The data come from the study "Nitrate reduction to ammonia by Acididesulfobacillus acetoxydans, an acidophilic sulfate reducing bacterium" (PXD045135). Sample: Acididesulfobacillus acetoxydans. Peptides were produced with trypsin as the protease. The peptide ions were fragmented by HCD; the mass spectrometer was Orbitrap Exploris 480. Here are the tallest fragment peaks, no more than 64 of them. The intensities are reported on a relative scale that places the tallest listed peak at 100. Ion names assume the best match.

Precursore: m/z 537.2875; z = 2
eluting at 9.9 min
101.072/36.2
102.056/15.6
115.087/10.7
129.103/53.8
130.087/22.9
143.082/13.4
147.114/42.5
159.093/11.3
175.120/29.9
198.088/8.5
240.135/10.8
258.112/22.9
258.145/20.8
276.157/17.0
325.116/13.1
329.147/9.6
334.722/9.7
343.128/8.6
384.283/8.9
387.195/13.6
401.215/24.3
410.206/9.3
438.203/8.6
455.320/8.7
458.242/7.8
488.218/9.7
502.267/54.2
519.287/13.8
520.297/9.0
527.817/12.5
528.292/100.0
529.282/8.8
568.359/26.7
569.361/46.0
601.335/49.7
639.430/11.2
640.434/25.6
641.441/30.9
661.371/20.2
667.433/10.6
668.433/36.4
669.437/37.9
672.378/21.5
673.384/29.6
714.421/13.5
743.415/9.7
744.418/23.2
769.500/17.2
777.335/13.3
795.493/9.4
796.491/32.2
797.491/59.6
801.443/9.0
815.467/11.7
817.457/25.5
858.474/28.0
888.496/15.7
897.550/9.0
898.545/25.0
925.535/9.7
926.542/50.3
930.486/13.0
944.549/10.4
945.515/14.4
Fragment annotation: 175.12: y1, 401.22: y3, 502.27: y4, 601.34: y5, 714.42: y6, 801.44: y7, 858.47: y8, 945.52: y9, 198.09: b2-H2O, 343.13: b4-NH3, 101.07: a1, 102.06: immonium E
Sequences that fit:
* QSGSLVTPER, probability 0.99
Molecular formula: C44H76N14O17; Calculated monoisotopic mass: 1072.5513 Da; Share of listed intensity explained: 21%; Residues the ladder does not order: P8-E9